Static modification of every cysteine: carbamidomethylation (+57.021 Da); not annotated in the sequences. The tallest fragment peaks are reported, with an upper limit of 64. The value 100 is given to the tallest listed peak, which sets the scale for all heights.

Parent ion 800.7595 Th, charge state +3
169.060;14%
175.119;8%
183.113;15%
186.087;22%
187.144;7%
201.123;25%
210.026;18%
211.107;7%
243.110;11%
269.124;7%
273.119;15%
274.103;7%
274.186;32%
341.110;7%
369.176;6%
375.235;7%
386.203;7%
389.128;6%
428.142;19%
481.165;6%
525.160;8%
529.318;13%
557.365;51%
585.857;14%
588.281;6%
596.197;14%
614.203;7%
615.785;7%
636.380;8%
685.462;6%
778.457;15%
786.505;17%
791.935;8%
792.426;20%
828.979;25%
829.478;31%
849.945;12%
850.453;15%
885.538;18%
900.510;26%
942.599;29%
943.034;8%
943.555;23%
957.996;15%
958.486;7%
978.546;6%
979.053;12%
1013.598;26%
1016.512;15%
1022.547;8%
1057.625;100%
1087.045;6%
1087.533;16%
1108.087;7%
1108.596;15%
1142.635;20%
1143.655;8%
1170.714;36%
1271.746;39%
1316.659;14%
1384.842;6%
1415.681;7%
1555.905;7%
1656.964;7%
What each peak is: 557.37 (y(5)), 685.46 (y(6)), 786.51 (y(7)), 942.60 (y(9)), 1057.63 (y(10)), 529.32 (y(10)(2+)), 1170.71 (y(11)), 585.86 (y(11)(2+)), 1271.75 (y(12)), 636.38 (y(12)(2+)), 1384.84 (y(13)), 1555.91 (y(15)), 778.46 (y(15)(2+)), 1656.96 (y(16)), 828.98 (y(16)(2+)), 943.03 (y(18)(2+)), 978.55 (y(19)(2+)), 1108.09 (y(22)(2+)), 186.09 (b(2)), 243.11 (b(3)), 169.06 (b(2)-NH3), 341.11 (b(4)-NH3), 428.14 (b(5)-NH3), 614.20 (b(7)-NH3), 183.11 (internal VT-H2O), 201.12 (internal VT), 273.12 (internal TGN), 274.10 (internal DSA), 386.20 (internal ITGN), 389.13 (internal DSAD), 829.48 (y(16)(2+) M+1), 979.05 (y(19)(2+) M+1), 1108.60 (y(22)(2+) M+1)
Peptide: ANGDSADITGNLTLN[Deamidated]GVTKPVTIK [near certain]
Modified residues: deamidation on N15; Elemental formula: C102H174N28O38; Monoisotopic mass: 2399.2544 Da; Intensity explained: 60%; Backbone bonds with an ion: 14 of 23; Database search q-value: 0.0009; Source protein: UPF0312 protein PA0423 (PA0423, Q9I690); Protein positions: 115-138; Taxon: Pseudomonas aeruginosa; Precursor neutral mass: 2399.257 Da; Order taken from the database: A1-N2, D4-S5, D7-I8, G10-N11, G16-V17, P20-K24

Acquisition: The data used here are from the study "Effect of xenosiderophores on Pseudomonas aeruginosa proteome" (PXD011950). organism=Pseudomonas aeruginosa PAO1. The sample: strain: PAO1; material: cell lysate; medium: iron-starvation medium. Enzymatic digestion was performed using trypsin. The instrument in this experiment was Q Exactive.